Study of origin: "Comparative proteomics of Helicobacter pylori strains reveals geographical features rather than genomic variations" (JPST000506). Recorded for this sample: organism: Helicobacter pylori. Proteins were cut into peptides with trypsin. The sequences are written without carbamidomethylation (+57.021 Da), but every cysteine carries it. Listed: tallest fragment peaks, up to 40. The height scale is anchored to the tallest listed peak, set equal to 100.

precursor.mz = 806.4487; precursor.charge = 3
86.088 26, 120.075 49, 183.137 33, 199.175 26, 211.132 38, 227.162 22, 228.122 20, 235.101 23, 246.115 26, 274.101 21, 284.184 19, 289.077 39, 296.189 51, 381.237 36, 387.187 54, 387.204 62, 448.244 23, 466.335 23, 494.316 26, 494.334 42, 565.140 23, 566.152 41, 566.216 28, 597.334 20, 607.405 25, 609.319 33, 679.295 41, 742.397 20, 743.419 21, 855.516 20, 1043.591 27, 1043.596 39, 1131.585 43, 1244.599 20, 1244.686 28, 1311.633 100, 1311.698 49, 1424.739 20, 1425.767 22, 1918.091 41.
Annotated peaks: 1311.633 = y12; 1424.739 = y13; 1918.091 = y18; 387.204 = b3; 597.334 = b5
Possible identities:
1) ILCLPLIGIIPEDSHIISATNK	weak, 60%